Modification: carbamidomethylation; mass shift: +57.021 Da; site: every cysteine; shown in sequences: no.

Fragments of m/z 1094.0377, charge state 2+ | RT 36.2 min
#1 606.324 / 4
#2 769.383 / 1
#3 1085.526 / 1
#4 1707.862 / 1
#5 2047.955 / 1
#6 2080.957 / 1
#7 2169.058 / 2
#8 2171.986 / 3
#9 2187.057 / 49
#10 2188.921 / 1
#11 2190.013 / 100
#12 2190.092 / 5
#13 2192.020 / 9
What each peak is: 1707.86 = y16, 1085.53 = precursor-NH3^2, 2187.06 = precursor
Candidate: TNYTPHVDCGDNVIVLNAGK [60%]; or another sequence or form [40%]
Observed mass: 2186.061 Da

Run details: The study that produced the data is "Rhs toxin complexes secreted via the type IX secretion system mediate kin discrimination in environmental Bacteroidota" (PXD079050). The analysed material came from Chryseobacterium nematophagum. Sample conditions: material: culture supernatant (secreted proteins); time: overnight culture; extract: TCA precipitation. Protein cleavage by trypsin. The mass spectrometer used for acquisition was timsTOF HT.